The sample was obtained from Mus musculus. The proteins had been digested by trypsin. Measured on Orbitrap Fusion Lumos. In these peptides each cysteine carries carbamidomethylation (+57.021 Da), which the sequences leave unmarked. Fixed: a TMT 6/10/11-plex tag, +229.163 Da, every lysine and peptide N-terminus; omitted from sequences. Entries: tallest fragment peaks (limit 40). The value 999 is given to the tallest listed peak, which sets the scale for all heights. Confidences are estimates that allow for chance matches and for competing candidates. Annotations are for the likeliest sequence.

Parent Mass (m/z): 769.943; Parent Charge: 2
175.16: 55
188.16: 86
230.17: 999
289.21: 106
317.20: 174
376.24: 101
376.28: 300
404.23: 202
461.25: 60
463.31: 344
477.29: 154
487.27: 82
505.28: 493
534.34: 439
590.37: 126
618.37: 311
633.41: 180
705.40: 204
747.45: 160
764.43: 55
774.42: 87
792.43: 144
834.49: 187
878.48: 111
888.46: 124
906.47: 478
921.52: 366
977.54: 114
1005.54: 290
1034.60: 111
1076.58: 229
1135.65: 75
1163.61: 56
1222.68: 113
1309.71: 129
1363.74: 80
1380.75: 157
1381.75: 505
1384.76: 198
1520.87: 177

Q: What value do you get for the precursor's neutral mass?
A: From (m/z − 1.00728) × 2 we get 1537.871 Da.

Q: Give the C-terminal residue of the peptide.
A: Residue: lysine (K).

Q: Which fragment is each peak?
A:
y1+ +K: 376.28
y2+ +S: 463.31
y3+ +A: 534.34
y4+ +V: 633.41
y5+ +N: 747.45
y6+ +S: 834.49
y7+ +S: 921.52
y8+ +I: 1034.60
y9+ +T: 1135.65
y10+ +S: 1222.68
b1+ +S: 317.20
b2+ +S: 404.23
b3+ +T: 505.28
b4+ +I: 618.37
b5+ +S: 705.40
b6+ +S: 792.43
b7+ +N: 906.47
b8+ +V: 1005.54
b9+ +A: 1076.58
b10+ +S: 1163.61
b3-H2O+: 487.27
b6-H2O+: 774.42
b7-H2O+: 888.46
a1+: 289.21
a2+: 376.24
a3+: 477.29
a4+: 590.37
a6+: 764.43
a7+: 878.48
a8+: 977.54
whole tag: 230.17

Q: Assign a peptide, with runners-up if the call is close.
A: SSTISSNVASK, 99%

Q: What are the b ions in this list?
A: b1, b2, b3, b4, b5, b6, b7, b8, b9 and b10.